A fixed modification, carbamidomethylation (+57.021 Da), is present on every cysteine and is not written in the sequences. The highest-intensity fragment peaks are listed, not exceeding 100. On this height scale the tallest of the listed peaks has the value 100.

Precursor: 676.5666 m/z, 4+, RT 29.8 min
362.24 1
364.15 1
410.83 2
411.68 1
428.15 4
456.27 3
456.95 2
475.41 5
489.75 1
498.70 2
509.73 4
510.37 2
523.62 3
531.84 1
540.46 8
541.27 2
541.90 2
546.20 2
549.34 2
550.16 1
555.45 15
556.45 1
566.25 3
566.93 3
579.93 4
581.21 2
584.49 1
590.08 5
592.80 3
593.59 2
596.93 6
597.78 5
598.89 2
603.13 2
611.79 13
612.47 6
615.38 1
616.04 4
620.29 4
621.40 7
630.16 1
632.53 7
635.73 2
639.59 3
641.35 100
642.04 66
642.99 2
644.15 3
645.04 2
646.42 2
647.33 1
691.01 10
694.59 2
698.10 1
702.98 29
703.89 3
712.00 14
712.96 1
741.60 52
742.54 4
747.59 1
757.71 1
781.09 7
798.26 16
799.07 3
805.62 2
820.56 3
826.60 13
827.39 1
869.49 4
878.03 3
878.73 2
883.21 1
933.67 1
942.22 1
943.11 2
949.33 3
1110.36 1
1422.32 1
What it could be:
  LLHGHM[Oxidation]DECLTVPSGEHGEEQRR: 99%
Molecular formula: C110H175N37O39S2 | Monoisotopic mass: 2702.2289 Da | Error: +3.1 ppm | Share of listed intensity explained: 56% | Organism: Mus musculus | Observed mass: 2702.237 Da | Stretches of unproven order: H3-D7, S14-E16, H17-R23
Fragment annotation: y7(2+) at 456.27 | y10(2+) at 592.80 | y11(2+) at 641.35 | y12(2+) at 691.01 | y13(2+) at 741.60 | y14(2+) at 798.26 | y15(2+) at 878.03 | y21(3+) at 826.60 | b7(2+) at 410.83 | b8 at 949.33 | b8(2+) at 475.41 | b10(2+) at 611.79 | b12(2+) at 712.00 | b12-18(2+) at 702.98 | b5-18 or y9-18(2+) at 540.46 | b9(2+) or b15(3+) at 555.45

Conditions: Taxon: Mus musculus. Experimental condition: material: heart ventricle lysate. The enzyme used for digestion was trypsin. The instrument was LTQ Orbitrap Discovery, and the fragmentation method was CID. Fragment tolerance: 0.5 m/z.